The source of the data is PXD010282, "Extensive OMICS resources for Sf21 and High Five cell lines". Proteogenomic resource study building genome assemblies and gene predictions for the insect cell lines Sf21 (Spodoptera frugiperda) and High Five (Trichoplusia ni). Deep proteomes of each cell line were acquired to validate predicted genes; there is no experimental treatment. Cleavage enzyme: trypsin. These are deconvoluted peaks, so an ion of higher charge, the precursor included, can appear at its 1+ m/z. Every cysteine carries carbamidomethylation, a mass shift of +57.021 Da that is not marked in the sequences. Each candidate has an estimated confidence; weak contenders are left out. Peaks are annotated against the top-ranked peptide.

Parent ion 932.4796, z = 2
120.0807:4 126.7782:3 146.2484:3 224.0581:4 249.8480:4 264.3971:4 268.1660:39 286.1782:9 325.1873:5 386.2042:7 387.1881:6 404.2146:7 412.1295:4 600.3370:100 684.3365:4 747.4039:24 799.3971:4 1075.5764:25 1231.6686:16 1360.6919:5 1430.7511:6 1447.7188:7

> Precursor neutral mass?
Using (m/z − 1.00728) × 2, the mass is 1862.945 Da.

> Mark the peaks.
120.0807: imm F, 268.1660: b(3)-H2O, 286.1782: b(3), 325.1873: PVQ internal, 386.2042: y(3)-H2O, 387.1881: y(3)-NH3, 404.2146: y(3), 600.3370: y(5), 747.4039: y(6), 1075.5764: y(9), 1231.6686: y(11), 1360.6919: y(12)

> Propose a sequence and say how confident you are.
ATLMSEGVTNLFPVQEK (confident, 99%)

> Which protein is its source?
ATP-dependent RNA helicase (LOC113496661, A0A7E5VTV9, Trichoplusia ni), residues 152 to 168.

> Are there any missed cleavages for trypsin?
It has none.

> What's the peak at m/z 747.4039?
At m/z 747.4039: y(6), corresponding to the last 6 residues (FPVQEK), charge 1+.

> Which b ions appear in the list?
b3.